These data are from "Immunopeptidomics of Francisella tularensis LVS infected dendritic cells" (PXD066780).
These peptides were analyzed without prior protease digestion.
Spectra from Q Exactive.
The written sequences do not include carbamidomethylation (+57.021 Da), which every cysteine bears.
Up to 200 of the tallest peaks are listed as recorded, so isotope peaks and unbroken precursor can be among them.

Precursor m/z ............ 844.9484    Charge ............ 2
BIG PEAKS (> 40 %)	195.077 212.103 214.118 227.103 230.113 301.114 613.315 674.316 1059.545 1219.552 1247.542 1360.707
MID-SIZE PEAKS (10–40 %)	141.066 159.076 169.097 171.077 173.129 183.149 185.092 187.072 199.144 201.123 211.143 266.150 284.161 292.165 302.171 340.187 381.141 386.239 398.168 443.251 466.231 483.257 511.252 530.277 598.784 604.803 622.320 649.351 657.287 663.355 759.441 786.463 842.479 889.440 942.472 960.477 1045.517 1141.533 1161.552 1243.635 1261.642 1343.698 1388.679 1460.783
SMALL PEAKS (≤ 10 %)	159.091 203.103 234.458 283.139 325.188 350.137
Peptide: GENPIYKSAVTTVVNP
Est. probability: 0.99
Next best: none close
Modifications: none | Chemical formula: C75H121N19O25 | Precursor mass error: +2.5 ppm | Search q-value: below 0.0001 | Protein: Integrin beta-1 (Itgb1, P09055) | Protein positions: 778-793 | Neutral mass: 1687.882 Da
Marked peaks: [(159.076, "a2"), (173.129, "VT-CO internal"), (183.149, "PI-CO internal"), (185.092, "TT-H2O internal"), (187.072, "b2"), (199.144, "VV internal"), (201.123, "VT internal"), (203.103, "TT internal"), (211.143, "PI internal"), (212.103, "y2-H2O"), (214.118, "VN internal"), (230.113, "y2"), (284.161, "VTT-H2O internal"), (292.165, "YK internal"), (301.114, "b3"), (302.171, "VTT internal"), (325.188, "NPI internal"), (381.141, "b4-NH3"), (386.239, "KSAV internal"), (398.168, "b4"), (483.257, "a5"), (511.252, "b5"), (530.277, "b10^2+"), (613.315, "y6-NH3"), (622.320, "b12-H2O^2+"), (657.287, "b6-NH3"), (674.316, "b6"), (889.440, "b8"), (942.472, "b9-H2O"), (960.477, "b9"), (1059.545, "b10"), (1243.635, "b12-H2O"), (1261.642, "b12"), (1360.707, "b13")]